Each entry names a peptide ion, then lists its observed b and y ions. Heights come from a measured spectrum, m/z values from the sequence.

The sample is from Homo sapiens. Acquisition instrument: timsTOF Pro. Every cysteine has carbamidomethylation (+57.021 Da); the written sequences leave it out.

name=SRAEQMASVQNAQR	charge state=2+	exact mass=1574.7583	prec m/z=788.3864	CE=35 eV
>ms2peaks
- (374.215 500) = y3
- (444.220 856) = b4
- (703.319 571) = b6
- (861.388 571) = b8
- (960.457 999) = b9
- (1004.494 500) = y9
- (1202.558 428) = b11
- (1332.632 999) = y12

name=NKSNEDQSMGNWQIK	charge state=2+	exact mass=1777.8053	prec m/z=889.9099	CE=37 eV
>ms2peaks
- (330.177 409) = b3
- (388.255 354) = y3
- (444.220 736) = b4
- (573.263 999) = b5
- (574.335 309) = y4
- (688.290 272) = b6
- (745.399 209) = y6
- (816.348 381) = b7
- (903.380 100) = b8
- (1034.421 309) = b9
- (1091.442 182) = b10
- (1091.530 345) = y9
- (1205.485 82) = b11
- (1206.557 372) = y10
- (1391.564 91) = b12
- (1449.643 164) = y12
- (1536.675 227) = y13

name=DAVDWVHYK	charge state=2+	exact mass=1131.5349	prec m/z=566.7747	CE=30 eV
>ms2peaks
- (286.140 217) = b3
- (310.176 586) = y2
- (401.167 999) = b4
- (447.235 391) = y3
- (546.303 195) = y4
- (732.383 250) = y5
- (847.410 358) = y6
- (946.478 326) = y7
- (1017.515 206) = y8

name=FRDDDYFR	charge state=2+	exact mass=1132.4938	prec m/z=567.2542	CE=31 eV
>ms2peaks
- (304.177 443) = b2
- (322.187 735) = y2
- (419.204 349) = b3
- (485.251 679) = y3
- (534.231 490) = b4
- (600.278 358) = y4
- (649.258 999) = b5
- (715.305 443) = y5
- (812.321 415) = b6
- (830.332 226) = y6
- (959.389 396) = b7

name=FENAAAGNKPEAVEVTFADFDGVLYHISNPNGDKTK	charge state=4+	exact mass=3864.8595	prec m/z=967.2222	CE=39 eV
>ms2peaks
- (277.118 382) = b2
- (462.198 370) = b4
- (533.235 595) = b5
- (650.320 281) = b13++
- (714.841 438) = b14++
- (764.376 999) = b15++
- (793.420 359) = y14++
- (814.899 651) = b16++
- (879.444 101) = y16++
- (960.474 236) = y9
- (1010.492 674) = y18++
- (1046.011 707) = y19++
- (1119.545 584) = y20++
- (1129.527 101) = b11
- (1170.069 348) = y21++
- (1219.603 730) = y22++
- (1284.124 236) = y23++
- (1373.681 247) = y12

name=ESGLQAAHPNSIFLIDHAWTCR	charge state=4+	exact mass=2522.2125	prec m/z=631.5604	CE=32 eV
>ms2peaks
- (436.197 97) = y3
- (586.287 892) = y9++
- (622.277 612) = y4
- (657.320 333) = b7
- (659.822 193) = y10++
- (693.314 387) = y5
- (716.364 333) = y11++
- (759.880 999) = y12++
- (945.400 451) = y7
- (1171.568 473) = y9
- (1431.720 107) = y11

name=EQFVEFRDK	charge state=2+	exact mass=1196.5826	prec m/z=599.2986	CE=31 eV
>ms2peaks
- (258.108 301) = b2
- (262.140 493) = y2
- (405.177 944) = b3
- (418.241 438) = y3
- (504.245 438) = b4
- (565.309 931) = y4
- (694.352 999) = y5
- (793.420 493) = y6
- (936.457 315) = b7
- (940.489 794) = y7

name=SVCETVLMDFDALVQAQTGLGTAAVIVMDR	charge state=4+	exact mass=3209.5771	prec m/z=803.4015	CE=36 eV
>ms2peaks
- (290.146 133) = y2
- (421.186 655) = y3
- (437.744 155) = y8++
- (476.181 344) = b4
- (520.255 855) = y4
- (577.229 377) = b5
- (633.339 466) = y5
- (716.385 766) = y14++
- (732.407 244) = y6
- (803.444 999) = y7
- (874.482 355) = y8
- (920.422 500) = b8
- (975.529 100) = y9
- (1032.551 233) = y10
- (1035.448 500) = b9
- (1145.635 222) = y11
- (1202.656 544) = y12
- (1303.704 533) = y13
- (1502.800 577) = y15
- (1630.858 144) = y16

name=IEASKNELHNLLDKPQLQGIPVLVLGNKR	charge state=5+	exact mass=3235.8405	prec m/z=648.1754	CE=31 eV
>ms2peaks
- (343.719 725) = y6++
- (417.257 397) = y3
- (474.278 342) = y4
- (498.322 999) = y9++
- (511.767 931) = b9++
- (587.362 164) = y5
- (686.431 123) = y6
- (772.384 123) = b7
- (851.960 794) = b15++
- (1065.071 753) = b19++

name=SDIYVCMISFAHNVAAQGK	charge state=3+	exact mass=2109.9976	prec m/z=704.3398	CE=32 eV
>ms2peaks
- (316.150 999) = b3
- (474.267 337) = y5
- (479.214 595) = b4
- (521.775 741) = y10++
- (565.291 595) = y11++
- (578.282 225) = b5
- (621.833 517) = y12++
- (687.353 460) = y13++
- (687.378 741) = y7
- (767.369 618) = y14++
- (769.842 314) = b13++
- (816.903 606) = y15++
- (895.474 887) = y9
- (898.435 808) = y16++
- (954.443 662) = b17++
- (954.977 225) = y17++
- (1042.543 258) = y10
- (1129.575 135) = y11
- (1242.659 236) = y12
- (1373.699 404) = y13